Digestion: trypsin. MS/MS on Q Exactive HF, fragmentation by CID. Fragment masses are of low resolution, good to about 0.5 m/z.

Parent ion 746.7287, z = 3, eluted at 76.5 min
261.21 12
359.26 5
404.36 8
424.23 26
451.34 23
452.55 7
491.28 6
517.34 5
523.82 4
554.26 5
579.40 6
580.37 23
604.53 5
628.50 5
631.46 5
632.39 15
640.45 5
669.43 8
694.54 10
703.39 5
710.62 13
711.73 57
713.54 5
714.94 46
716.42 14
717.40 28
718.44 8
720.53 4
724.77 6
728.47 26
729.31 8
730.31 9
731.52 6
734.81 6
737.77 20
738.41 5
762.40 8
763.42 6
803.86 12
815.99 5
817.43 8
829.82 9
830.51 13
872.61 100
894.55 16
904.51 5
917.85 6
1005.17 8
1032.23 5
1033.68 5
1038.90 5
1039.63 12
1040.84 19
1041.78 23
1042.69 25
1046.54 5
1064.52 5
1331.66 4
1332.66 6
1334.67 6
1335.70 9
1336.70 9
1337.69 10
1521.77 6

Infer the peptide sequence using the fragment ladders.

Precursor neutral mass is 2237.164 Da (m/z 746.7287, charge state 3+).

Stepping through the y ions from the C-terminus, beginning from water plus a proton (19.018):
y1 451.34: +432.32 = K(+304.21)
y2 580.37: +129.03 = E
y3 717.40: +137.03 = H
y4 830.51: +113.11 = L/I
y 1334.67: +504.16 = a stretch that the mass alone does not identify
End of the y ladder to MH+: 903.50 = a stretch that the mass alone does not identify

b series from the N-terminal end, starting value H+ (1.007):
b1 404.36: +403.35 = V with the terminal +304.21
b2 517.34: +112.98 = L/I
b3 632.39: +115.05 = D
b4 703.39: +71.00 = A
b5 817.43: +114.04 = N
b6 904.51: +87.08 = S
b7 1064.52: +160.01 = C(+57.02)
b 1521.77: +457.25 = a stretch that the mass alone does not identify
Gap from the last b ion to MH+ - H2O: 698.39 = a stretch that the mass alone does not identify

The complement of y 830.51 lies 344.15 from b 1064.52: a stretch that the mass alone does not identify

Reading, N- to C-terminus: (+304.21)-VLDANSC(+57.02)(344.15 Da)LHEK(+304.21) (unresolved stretches are given as masses). Leu and Ile weigh the same, so both are written L.

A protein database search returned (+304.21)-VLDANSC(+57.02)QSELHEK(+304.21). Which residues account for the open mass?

344.15: QSE, 344.133 by calculation
Whole peptide: calculated 2237.161 Da, measured 2237.164.

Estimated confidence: near certain
Assignments: y1 451.34, y2 580.37, y3 717.40, y3(2+) 359.26, y4 830.51, y8 1334.67, y9(2+) 711.73, y11(2+) 803.86, y13(2+) 917.85, b1 404.36, b2 517.34, b3 632.39, b4 703.39, b5 817.43, b6 904.51, b7 1064.52, b9(2+) 640.45, b11 1521.77, b12(2+) 829.82, b13(2+) 894.55, b9-H2O(2+) 631.46, a3 604.53, y3+i 718.44